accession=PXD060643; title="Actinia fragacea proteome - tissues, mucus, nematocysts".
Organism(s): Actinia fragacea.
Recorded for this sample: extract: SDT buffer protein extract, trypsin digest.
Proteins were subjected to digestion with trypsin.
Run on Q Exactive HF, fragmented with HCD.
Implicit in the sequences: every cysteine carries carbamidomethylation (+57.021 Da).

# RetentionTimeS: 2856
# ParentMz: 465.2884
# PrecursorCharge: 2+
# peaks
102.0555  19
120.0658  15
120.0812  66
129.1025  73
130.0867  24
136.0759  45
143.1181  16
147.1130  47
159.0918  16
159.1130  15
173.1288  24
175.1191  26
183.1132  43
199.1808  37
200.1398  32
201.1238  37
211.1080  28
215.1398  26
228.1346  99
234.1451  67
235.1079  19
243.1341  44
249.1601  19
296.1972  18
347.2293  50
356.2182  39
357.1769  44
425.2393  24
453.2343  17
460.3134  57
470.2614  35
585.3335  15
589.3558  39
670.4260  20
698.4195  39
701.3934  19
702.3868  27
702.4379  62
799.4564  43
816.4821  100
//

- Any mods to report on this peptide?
  No, nothing to report.

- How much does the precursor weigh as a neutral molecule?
  With 1.00728 as the proton mass, (m/z − 1.00728) × 2 = 928.562 Da.

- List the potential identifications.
  NLLEIISK, probability 98%

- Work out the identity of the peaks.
  102.0555 -> imm. E, 129.1025 -> y1-H2O, 130.0867 -> y1-NH3, 147.1130 -> y1, 200.1398 -> a2, 211.1080 -> b2-NH3, 228.1346 -> b2, 234.1451 -> y2, 347.2293 -> y3, 356.2182 -> int LLE, 453.2343 -> b4-NH3, 460.3134 -> y4, 470.2614 -> b4, 589.3558 -> y5, 702.4379 -> y6

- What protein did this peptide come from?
  Exportin-6-like (LOC116305969, A0A6P8IXL8, Actinia tenebrosa), residues 490 to 497.